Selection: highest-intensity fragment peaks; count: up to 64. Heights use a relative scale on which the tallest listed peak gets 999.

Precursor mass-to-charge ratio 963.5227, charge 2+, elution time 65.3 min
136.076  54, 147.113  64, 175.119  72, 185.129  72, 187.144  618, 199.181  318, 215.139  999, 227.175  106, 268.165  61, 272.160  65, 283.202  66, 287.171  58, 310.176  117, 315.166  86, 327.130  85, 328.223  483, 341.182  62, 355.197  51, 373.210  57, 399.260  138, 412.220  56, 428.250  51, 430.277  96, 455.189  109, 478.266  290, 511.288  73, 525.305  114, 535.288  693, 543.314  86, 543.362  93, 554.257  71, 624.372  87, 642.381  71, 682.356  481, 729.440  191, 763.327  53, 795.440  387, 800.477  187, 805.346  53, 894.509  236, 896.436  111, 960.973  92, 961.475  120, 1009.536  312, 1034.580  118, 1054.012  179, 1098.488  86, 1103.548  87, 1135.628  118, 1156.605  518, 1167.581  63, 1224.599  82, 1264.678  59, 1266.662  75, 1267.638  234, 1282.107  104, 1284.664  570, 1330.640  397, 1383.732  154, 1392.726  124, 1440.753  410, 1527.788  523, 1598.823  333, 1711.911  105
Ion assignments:
- 147.113: y1 +K
- 310.176: y2 +Y
- 478.266: y4 +PA
- 535.288: y5 +G
- 682.356: y6 +F
- 795.440: y7 +L
- 894.509: y8 +V
- 1009.536: y9 +D
- 1156.605: y10 +F
- 1284.664: y11 +Q
- 1383.732: y12 +V
- 1440.753: y13 +G
- 1527.788: y14 +S
- 1598.823: y15 +A
- 1711.911: y16 +L
- 215.139: b2 +TL
- 328.223: b3 +L
- 399.260: b4 +A
- 543.314: b6 +SG
- 642.381: b7 +V
- 1266.662: y11-H2O
- 1267.638: y11-NH3
- 525.305: b6-H2O
- 624.372: b7-H2O
- 187.144: a2
- 185.129: internal-LA
- 199.181: internal-LL-CO
- 227.175: internal-LL
- 272.160: internal-LAS
- 315.166: internal-ASGV
- 136.076: immonium Y
Candidate sequences:
* TLLASGVQFDVLFGPAYK - 0.99
Elemental formula: C92H140N20O25
Calculated monoisotopic mass: 1925.0299 Da
Matched intensity: 73%
Source protein: Orotate phosphoribosyltransferase (pyrE, Q0KF45)
Residues: 64-81
Order not shown by the fragments: T1-L2, P15-A16

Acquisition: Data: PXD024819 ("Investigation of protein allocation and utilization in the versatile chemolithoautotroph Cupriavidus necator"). Sampled organism(s): Cupriavidus necator H16. Recorded for this sample: strain: H16 (DSM 428); genome: GCA_000009285.2; material: whole cells; setting: chemostat steady state; medium: minimal medium, ammonium limitation (fructose carbon source); dilution rate: 0.25 per hour. Enzymatic digestion was performed using trypsin. Acquisition details: instrument Q Exactive HF, fragmentation HCD.